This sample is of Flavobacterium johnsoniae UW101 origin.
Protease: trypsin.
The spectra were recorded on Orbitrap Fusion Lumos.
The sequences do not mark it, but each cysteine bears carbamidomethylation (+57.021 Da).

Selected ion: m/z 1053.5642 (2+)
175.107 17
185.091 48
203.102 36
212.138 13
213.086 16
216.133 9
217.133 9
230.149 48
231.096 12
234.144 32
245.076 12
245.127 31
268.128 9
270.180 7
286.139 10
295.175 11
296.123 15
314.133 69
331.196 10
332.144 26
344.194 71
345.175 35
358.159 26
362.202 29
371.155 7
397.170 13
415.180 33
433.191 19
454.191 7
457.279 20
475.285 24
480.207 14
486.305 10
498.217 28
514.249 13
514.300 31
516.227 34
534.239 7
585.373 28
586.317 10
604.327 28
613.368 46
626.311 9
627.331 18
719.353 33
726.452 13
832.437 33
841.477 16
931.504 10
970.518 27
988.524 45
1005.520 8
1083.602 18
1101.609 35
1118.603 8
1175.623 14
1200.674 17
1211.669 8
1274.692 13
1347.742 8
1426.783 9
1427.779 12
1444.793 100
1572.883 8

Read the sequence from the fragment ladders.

The neutral mass is 2105.114 Da for the 2+ precursor at m/z 1053.5642.

y series, C-terminal end first, starting from the mass of water plus a proton (19.018):
y2 234.144: +215.126 = tentatively K + S, order unknown
y3 362.202: +128.058 = Q
y4 475.285: +113.083 = L/I
y5 604.327: +129.042 = E
y6 719.353: +115.026 = D
y7 832.437: +113.084 = L/I
y8 931.504: +99.067 = V
y9 988.524: +57.020 = G
y10 1101.609: +113.085 = L/I
y11 1200.674: +99.065 = V
y12 1347.742: +147.068 = F
y13 1444.793: +97.051 = P
y14 1572.883: +128.090 = K
Delta (MH+ - last y): 533.24 = an unassigned stretch

The b ions, taken from the N-terminus, build up from a proton (1.007):
b2 203.102: +202.095 = tentatively A + M, or T + T, order unknown
b3 332.144: +129.042 = E
b4 433.191: +101.047 = T
b5 534.239: +101.048 = T
b? 1005.520: +471.281 = an unassigned stretch
b? 1118.603: +113.083 = L/I
b? 1175.623: +57.020 = G
b? 1274.692: +99.069 = V

Sequence with mass gaps: <202.095>ETTKPFVLGVLDELQ<215.126>. I and L are not distinguished.

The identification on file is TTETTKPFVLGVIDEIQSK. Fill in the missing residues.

- TT: calculated 202.095, observed 202.095
- SK: calculated 215.127, observed 215.126
The whole peptide comes to 2105.126 Da, against 2105.114 measured.

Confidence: confident, 99%
Ions assigned:
1444.793 → y13
344.194 → y3-H2O
314.133 → b3-H2O
185.091 → b2-H2O
230.149 → int TK
613.368 → int PFVLGV
988.524 → y9
203.102 → b2
1101.609 → y10
345.175 → y3-NH3
516.227 → b5-H2O
415.180 → b4-H2O
832.437 → y7
719.353 → y6
234.144 → y2
514.300 → int PFVLG
245.127 → int PF
362.202 → y3
604.327 → y5
970.518 → y9-H2O
358.159 → int IDE
332.144 → b3
475.285 → y4
457.279 → y4-H2O
433.191 → b4
1083.602 → y10-H2O
1200.674 → y11
175.107 → a2
213.086 → int TE-H2O
1175.623 → b11
1274.692 → b12
212.138 → int TK-H2O
231.096 → int TE
245.076 → int DE
1427.779 → y13-NH3
331.196 → int TTK
931.504 → y8
586.317 → y5-H2O
1426.783 → y13-H2O
216.133 → y2-H2O
217.133 → int PF-CO
1347.742 → y12
1118.603 → b10
1572.883 → y14
1005.520 → b9
270.180 → int VLG
534.239 → b5